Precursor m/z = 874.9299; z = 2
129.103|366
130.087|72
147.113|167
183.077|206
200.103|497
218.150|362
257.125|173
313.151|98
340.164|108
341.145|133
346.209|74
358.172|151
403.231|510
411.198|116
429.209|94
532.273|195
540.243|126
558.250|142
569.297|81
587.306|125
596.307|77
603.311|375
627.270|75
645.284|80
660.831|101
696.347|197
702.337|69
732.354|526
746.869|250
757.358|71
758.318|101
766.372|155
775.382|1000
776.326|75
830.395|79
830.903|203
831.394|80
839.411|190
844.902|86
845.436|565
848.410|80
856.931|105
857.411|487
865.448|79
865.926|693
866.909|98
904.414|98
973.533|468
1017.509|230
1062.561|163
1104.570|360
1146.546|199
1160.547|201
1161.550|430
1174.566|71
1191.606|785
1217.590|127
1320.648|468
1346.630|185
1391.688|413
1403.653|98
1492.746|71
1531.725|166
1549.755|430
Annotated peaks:
- 147.11: y1
- 218.15: y2
- 346.21: y3
- 403.23: y4
- 532.27: y5
- 603.31: y6
- 732.35: y7
- 845.44: y8
- 973.53: y9
- 1104.57: y10
- 1191.61: y11
- 596.31: y11++
- 1320.65: y12
- 660.83: y12++
- 1391.69: y13
- 696.35: y13++
- 1492.75: y14
- 746.87: y14++
- 1549.76: y15
- 775.38: y15++
- 839.41: y16++
- 200.10: b2
- 257.13: b3
- 358.17: b4
- 429.21: b5
- 558.25: b6
- 645.28: b7
- 776.33: b8
- 904.41: b9
- 1017.51: b10
- 1146.55: b11
- 1217.59: b12
- 1346.63: b13
- 1403.65: b14
- 129.10: y1-H2O
- 130.09: y1-NH3
- 587.31: y11-H2O++
- 766.37: y15-H2O++
- 830.90: y16-NH3++
- 183.08: b2-NH3
- 340.16: b4-H2O
- 341.15: b4-NH3
- 411.20: b5-H2O
- 540.24: b6-H2O
- 627.27: b7-H2O
- 758.32: b8-H2O
- 757.36: b15-H2O++
- 865.93: precursor-H2O++
Likeliest peptide: AQGTAESMKIEAEGQAK, 99%
Modifications: none; Chemical formula: C71H121N21O28S; Precursor mass error: +2.4 ppm; Share of listed intensity explained: 84%; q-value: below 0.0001; Observed mass: 1747.845 Da

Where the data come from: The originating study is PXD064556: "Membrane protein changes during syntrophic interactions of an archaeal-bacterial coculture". The study covers Nitratidesulfovibrio vulgaris str. Hildenborough and Methanococcus maripaludis S2. The sample: treatment: monoculture; material: whole cells; medium: CCMA medium, anaerobic, 37 °C; time: stationary phase. Cleavage enzyme: trypsin. The mass spectrometer used was Orbitrap Exploris 480, with HCD as the fragmentation method.